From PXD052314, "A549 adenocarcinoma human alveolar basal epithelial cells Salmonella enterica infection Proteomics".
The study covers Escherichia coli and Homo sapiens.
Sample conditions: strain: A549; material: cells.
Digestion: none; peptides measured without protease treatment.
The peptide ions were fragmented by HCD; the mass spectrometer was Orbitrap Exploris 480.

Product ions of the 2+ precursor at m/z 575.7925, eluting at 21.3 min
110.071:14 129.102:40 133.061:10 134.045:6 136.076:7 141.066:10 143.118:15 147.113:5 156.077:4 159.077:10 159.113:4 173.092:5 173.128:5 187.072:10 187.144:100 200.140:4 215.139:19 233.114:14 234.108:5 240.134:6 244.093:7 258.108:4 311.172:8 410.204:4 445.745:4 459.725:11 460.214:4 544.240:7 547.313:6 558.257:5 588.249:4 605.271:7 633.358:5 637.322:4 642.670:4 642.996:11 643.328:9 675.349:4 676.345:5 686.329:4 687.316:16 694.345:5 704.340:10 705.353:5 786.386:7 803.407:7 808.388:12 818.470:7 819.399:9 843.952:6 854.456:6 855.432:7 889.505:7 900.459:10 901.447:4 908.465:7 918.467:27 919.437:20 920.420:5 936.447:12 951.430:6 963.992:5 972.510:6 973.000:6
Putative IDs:
#1 TIQNM(+15.99)SKVVD: 99%
Elemental formula: C47H83N13O18S | Monoisotopic mass: 1149.5700 Da | Share of listed intensity explained: 39% | Neutral mass: 1149.570 Da | Order not shown by the fragments: T1-I2, S6-K7
Ion assignments:
- y1 +D, 134.045
- y2 +V, 233.114
- y5 +SKV, 547.313
- y6 +M(+15.99), 694.345
- y7 +N, 808.388
- y8 +Q, 936.447
- b2 +TI, 215.139
- b7, 819.399
- b7^2, 410.204
- b8 +V, 918.467
- y8-H2O^2, 459.725
- y8-NH3^2, 460.214
- b8-H2O, 900.459
- b8-NH3, 901.447
- a2, 187.144